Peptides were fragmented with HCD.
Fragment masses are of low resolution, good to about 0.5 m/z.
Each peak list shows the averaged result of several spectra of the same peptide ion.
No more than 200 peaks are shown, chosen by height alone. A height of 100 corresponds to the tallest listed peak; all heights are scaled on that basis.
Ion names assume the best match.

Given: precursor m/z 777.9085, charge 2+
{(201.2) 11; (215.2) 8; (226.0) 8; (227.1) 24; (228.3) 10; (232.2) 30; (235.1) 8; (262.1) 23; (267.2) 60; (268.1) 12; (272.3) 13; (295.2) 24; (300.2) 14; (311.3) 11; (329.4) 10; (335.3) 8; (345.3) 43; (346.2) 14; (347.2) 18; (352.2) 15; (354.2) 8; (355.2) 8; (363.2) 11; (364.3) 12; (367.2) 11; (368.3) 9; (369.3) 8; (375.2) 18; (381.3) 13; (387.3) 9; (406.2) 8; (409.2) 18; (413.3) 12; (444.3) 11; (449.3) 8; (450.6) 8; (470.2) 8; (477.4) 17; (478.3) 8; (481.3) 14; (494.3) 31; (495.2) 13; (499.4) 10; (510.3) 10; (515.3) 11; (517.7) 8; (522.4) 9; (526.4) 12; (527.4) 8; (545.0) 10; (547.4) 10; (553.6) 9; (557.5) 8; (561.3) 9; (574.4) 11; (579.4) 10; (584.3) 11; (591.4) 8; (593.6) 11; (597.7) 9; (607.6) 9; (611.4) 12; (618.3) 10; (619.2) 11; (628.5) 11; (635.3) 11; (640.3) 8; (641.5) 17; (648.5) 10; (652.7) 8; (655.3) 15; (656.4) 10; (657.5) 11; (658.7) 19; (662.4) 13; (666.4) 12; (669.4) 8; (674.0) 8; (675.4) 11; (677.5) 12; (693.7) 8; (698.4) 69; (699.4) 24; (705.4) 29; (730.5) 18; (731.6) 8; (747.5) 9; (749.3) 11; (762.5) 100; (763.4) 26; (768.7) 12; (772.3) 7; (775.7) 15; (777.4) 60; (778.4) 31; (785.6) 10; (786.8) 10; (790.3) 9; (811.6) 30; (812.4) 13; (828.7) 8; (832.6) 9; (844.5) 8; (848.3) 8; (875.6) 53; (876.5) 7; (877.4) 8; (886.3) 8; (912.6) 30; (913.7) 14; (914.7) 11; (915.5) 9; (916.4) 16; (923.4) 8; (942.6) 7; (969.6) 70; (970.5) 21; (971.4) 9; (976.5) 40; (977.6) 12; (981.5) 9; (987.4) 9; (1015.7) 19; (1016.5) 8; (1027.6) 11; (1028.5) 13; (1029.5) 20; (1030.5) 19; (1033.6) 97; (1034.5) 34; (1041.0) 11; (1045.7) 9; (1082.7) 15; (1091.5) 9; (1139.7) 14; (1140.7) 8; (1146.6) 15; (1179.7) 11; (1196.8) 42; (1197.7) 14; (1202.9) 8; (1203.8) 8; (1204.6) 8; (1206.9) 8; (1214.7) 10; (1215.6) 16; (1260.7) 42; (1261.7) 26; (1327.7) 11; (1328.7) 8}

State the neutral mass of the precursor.
Computed: 1553.802 Da. Method: (m/z − 1.00728) × 2.

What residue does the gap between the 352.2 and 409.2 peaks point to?
That is a gap of 57.0, so it matches glycine (G) (residue mass 57.0).

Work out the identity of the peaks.
215.2 y2-NH3
232.2 y2
267.2 a2
295.2 b2
345.3 y3
352.2 b3
381.3 a4
409.2 b4
444.3 y4
494.3 a5
522.4 b5
561.3 b6-H2O
579.4 b6
591.4 y5
648.5 y6
662.4 b7-H2O
705.4 y7
762.5 y8
763.4 y8 isotope
875.6 y9
876.5 y9 isotope
976.5 y10
977.6 y10 isotope
1033.6 y11
1034.5 y11 isotope
1203.8 y13
1204.6 y13 isotope
1260.7 y14
1261.7 y14 isotope

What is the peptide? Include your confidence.
#1 FFGGLGTLGGGM[+15.9949]VLGR, probability 99%

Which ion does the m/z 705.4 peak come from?
Ion y7 is the peak at m/z 705.4: the last 7 residues (GGMVLGR), charge 1+.

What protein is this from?
H(+)/Cl(-) exchange transporter ClcA (clcA, P37019), residues 132 to 147.